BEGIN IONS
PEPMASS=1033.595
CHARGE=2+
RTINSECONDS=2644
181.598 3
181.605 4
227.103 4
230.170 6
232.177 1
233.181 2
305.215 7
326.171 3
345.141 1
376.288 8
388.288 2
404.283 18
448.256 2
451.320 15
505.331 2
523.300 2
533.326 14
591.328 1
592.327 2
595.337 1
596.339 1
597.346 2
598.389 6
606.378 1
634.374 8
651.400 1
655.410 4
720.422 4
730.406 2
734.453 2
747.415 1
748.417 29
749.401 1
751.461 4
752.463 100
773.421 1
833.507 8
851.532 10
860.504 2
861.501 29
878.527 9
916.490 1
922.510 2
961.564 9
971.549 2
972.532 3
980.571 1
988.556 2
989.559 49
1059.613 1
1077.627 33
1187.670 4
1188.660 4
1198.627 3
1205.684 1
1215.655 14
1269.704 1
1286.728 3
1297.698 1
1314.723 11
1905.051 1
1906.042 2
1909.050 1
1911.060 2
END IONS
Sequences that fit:
1. [TMTpro]-VETNLQPEVPGFK[TMTpro] [0.99]
Mods: a TMTpro tag on the N-terminus and a TMTpro tag on K13; Elemental formula: C82[13C]14H154N18[15N]4O27; Calculated mass: 2065.1705 Da; Share of listed intensity explained: 87%; Bond coverage: 12 of 12; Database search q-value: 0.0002; Protein match: Nucleolar protein 11 (Nol11, Q8BJW5)
Annotated peaks: 451.320 y1 | 598.389 y2 | 655.410 y3 | 752.463 y4 | 851.532 y5 | 980.571 y6 | 1077.627 y7 | 1205.684 y8 | 404.283 b1 | 533.326 b2 | 634.374 b3 | 748.417 b4 | 861.501 b5 | 989.559 b6 | 1215.655 b8 | 1314.723 b9 | 734.453 y4-H2O | 1059.613 y7-H2O | 1187.670 y8-H2O | 1188.660 y8-NH3 | 730.406 b4-H2O | 971.549 b6-H2O | 972.532 b6-NH3 | 1198.627 b8-NH3 | 1297.698 b9-NH3 | 376.288 a1 | 505.331 a2 | 606.378 a3 | 720.422 a4 | 833.507 a5 | 961.564 a6 | 1286.728 a9 | 227.103 PE internal | 326.171 PEV internal | 345.141 ETN internal | 305.215 whole tag

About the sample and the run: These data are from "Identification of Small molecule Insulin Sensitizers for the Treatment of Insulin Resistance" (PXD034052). The sample originates from Mus musculus. Experimental condition: multiplex: pooled TMTpro-16plex channels of mixed experimental conditions. The peptides result from digestion with trypsin. Mass spectrometer Orbitrap Eclipse, fragmentation HCD.